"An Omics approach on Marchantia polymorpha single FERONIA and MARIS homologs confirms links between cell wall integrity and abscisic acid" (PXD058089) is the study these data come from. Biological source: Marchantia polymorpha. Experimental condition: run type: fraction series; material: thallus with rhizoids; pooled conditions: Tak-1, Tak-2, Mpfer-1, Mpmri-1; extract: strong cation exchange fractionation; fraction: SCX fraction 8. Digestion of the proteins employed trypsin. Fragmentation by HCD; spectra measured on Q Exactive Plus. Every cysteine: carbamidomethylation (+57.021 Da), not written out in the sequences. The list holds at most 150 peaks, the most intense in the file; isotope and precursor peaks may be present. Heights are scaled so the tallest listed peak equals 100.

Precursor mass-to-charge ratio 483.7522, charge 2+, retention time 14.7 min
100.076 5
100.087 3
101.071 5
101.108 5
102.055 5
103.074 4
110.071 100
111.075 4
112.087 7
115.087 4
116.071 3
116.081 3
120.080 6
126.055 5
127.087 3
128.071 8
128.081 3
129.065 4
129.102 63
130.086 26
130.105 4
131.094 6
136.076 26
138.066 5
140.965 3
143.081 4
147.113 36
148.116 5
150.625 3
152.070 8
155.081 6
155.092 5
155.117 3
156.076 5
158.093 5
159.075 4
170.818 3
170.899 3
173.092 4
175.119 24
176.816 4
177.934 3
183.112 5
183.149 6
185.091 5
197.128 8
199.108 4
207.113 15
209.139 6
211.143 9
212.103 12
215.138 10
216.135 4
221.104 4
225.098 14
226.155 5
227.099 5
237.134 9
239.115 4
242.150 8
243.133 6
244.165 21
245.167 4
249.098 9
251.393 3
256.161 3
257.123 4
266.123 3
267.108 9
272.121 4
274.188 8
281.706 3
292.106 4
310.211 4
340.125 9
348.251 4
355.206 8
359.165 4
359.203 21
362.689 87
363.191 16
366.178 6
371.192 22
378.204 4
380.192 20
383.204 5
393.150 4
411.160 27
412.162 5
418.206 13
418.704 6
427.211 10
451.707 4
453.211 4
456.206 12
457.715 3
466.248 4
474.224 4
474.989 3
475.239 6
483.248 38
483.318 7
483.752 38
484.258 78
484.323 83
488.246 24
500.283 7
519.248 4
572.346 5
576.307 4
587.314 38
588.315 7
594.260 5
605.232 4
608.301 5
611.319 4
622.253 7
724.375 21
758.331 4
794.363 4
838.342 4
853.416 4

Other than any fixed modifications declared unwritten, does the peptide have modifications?
Yes, it is modified: deamidation on Q5.

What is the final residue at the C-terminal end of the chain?
Residue: arginine (R).

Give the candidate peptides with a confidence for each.
IEHVQ(+0.98)PSR
Confidence in the match: almost certain, 99%

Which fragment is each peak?
immonium E 102.055, immonium H 110.071, immonium H+i 111.075, immonium R-NH3 112.087, y1-NH3 158.093, y1 175.119, a2 215.138, b2 243.133, y3 359.203, y6(2+) 362.689, y6(2+)+i 363.191, int(EHV) 366.178, b3 380.192, y7-H2O(2+) 418.206, y7-H2O(2+)+i 418.704, y7(2+) 427.211, prec-NH3(2+) 475.239, prec(2+) 483.752, y4 488.246, y5 587.314, y5+i 588.315, b5 608.301, y6 724.375, y7 853.416

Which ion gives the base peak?
The peak at m/z 110.071 is the ion immonium H, which here means the immonium ion of histidine.